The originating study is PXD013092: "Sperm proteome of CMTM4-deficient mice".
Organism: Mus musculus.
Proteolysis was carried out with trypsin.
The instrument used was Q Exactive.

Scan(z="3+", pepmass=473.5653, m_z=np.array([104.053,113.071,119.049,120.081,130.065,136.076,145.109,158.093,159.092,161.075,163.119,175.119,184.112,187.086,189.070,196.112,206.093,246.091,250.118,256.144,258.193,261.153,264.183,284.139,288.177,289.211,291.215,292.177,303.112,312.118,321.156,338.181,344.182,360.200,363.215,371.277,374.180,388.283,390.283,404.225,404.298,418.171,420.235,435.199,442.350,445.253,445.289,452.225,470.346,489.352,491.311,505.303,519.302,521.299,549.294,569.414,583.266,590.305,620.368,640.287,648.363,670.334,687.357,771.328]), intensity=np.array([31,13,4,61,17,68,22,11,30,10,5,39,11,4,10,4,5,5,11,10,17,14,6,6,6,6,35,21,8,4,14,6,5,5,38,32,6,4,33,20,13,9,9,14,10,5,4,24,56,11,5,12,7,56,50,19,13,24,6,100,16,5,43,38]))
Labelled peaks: M immonium = 104.05 | F immonium = 120.08 | Y immonium = 136.08 | tag ion = 145.11 | y1-NH3 = 158.09 | W immonium = 159.09 | internal MG-CO = 161.08 | y1 = 175.12 | internal MG = 189.07 | internal MN = 246.09 | a1 = 264.18 | b1 = 292.18 | internal GMN = 303.11 | y2-NH3 = 321.16 | y2 = 338.18 | b2 = 363.22 | y3-NH3 = 435.20 | y3 = 452.23 | a3 = 521.30 | b3 = 549.29 | y4 = 583.27 | a4 = 620.37 | y5 = 640.29 | b4 = 648.36 | y6 = 771.33
Best candidate: [+144.1021]-FAWVMGMNYR [confident, 99%]
Chemical formula: C63[13C]3H95N16[15N]O14S2
Monoisotopic mass: 1417.6757 Da
Share of listed intensity explained: 58%
Bond coverage: 9 of 9
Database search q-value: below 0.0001
From protein: Ciliary microtubule inner protein 2A (Cimip2a, Q9D4K5)
Position in protein: 228-237